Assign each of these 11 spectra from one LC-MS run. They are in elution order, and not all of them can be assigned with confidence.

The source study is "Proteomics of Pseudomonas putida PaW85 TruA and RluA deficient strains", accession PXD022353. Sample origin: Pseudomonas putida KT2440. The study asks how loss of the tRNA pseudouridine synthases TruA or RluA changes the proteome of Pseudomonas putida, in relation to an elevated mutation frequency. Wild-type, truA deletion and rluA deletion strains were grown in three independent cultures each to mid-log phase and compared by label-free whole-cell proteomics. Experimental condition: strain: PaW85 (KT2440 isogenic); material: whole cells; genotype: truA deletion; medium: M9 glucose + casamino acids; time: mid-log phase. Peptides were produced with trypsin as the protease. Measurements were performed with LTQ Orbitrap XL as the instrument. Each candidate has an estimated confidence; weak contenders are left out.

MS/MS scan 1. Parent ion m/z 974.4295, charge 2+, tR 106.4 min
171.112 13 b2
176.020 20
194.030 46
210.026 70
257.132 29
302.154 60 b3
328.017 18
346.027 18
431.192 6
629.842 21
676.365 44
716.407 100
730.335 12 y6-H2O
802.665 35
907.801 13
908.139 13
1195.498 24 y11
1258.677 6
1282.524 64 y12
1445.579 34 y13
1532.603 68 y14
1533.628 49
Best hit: VAMISYSSDSASDEEVEK as its M+1 isotope
Assignment confidence: good

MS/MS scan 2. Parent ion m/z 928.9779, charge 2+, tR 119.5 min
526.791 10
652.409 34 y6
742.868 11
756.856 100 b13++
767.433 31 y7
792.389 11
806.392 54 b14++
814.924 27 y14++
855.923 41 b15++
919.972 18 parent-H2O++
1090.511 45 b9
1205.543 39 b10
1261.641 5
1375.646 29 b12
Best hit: IDEYRNALDN(deam)GLHVVK
Assignment confidence: good

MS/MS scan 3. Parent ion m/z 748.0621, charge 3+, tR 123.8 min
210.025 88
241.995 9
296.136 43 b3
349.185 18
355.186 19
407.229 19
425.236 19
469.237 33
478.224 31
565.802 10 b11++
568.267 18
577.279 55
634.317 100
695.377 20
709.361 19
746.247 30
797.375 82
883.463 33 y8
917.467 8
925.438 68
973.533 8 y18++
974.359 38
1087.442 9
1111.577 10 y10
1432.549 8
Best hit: GTHLETVVGVHVEPFGGYSKK as its M+1 isotope
Assignment confidence: speculative
Alternatives: GTHLDTVIGVHVEPFGGYSKK as its M+1 isotope [speculative]
Another sequence also explains some of the peaks.

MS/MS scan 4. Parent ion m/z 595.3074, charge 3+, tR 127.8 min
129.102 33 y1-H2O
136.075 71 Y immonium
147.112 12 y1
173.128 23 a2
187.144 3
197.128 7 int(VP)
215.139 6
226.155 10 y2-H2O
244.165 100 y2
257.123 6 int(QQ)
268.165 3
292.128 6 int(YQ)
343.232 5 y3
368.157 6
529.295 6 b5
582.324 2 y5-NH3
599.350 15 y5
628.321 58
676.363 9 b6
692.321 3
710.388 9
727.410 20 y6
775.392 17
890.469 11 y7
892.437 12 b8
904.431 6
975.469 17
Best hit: SLKEAFSEYQQQVPK as its M+2 isotope
Assignment confidence: firm

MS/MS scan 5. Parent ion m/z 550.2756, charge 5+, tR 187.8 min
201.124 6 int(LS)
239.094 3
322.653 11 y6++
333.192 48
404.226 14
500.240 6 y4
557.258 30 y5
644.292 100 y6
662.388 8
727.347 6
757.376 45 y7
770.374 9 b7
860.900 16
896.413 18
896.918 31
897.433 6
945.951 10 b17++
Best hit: VAEVFHSVAAKYDLMNDVLSGGMHR as its M+1 isotope
Assignment confidence: good

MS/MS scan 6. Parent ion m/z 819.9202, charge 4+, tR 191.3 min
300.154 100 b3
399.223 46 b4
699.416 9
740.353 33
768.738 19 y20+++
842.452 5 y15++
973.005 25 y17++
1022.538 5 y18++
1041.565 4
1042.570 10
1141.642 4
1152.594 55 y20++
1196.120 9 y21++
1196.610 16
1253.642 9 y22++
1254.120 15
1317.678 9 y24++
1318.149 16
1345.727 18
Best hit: DALVIEGADSPYVNFLVARPDNKDSEAIQK as its M+2 isotope
Assignment confidence: good

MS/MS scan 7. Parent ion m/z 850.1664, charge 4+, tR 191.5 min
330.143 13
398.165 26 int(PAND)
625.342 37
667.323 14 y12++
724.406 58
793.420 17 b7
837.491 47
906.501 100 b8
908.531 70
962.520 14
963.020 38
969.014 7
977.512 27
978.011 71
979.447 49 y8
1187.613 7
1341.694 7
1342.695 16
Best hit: SRFTLSTLPANDFPTVEEGPGSLTC(cam)NLEQSK as its M+2 isotope
Assignment confidence: tentative

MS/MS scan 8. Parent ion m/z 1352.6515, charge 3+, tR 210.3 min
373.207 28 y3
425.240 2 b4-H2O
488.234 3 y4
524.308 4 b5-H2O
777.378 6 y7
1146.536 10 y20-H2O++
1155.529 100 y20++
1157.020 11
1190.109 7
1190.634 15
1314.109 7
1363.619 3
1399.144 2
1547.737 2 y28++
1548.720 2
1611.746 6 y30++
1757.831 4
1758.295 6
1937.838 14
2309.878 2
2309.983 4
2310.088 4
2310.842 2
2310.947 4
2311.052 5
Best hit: IIESVYQGAGQLAVNAMPPTQWSYDDSIKDAAFDPEK as its M+1 isotope
Assignment confidence: tentative
Alternatives: IIESVYQGAGQLAVN(deam)AMPPTQWSYDDSIKDAAFDPEK [speculative]
Either deamidation, or the instrument picked a heavier isotope.

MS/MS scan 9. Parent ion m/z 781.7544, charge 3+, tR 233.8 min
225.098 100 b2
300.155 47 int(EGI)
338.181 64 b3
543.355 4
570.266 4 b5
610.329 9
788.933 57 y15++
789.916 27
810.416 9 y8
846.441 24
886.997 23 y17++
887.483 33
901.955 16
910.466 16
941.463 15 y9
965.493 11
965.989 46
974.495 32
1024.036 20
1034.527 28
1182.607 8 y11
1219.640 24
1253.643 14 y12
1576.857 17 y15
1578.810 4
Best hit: SHLMTPVPIIAQIMHAEGIGAR as its M+1 isotope
Assignment confidence: good

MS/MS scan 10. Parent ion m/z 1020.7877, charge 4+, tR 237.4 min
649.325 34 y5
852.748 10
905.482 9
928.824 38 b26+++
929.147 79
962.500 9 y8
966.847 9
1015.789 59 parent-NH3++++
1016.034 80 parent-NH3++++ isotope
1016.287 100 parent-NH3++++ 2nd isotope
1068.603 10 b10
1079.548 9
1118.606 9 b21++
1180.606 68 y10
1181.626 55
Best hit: MTSTPKPLVLIILDGFGHSDIPEHNAIFAANKPVYDR as its M+3 isotope
Assignment confidence: tentative

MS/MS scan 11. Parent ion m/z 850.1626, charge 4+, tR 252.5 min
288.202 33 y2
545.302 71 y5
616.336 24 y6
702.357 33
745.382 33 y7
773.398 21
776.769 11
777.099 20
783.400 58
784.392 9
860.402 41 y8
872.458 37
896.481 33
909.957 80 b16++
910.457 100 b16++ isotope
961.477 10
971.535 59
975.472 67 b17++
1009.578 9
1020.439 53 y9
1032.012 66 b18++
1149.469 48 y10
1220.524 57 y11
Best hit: KLGQLFC(cam)DNKASDILDMLLAEC(cam)DEAGAEIR as its M+2 isotope
Assignment confidence: tentative
Alternatives: KLGQLFC(cam)DNKASDILDMLLAEC(cam)DEAGAELR as its M+2 isotope [speculative]
The I/L forms fit the peaks equally well.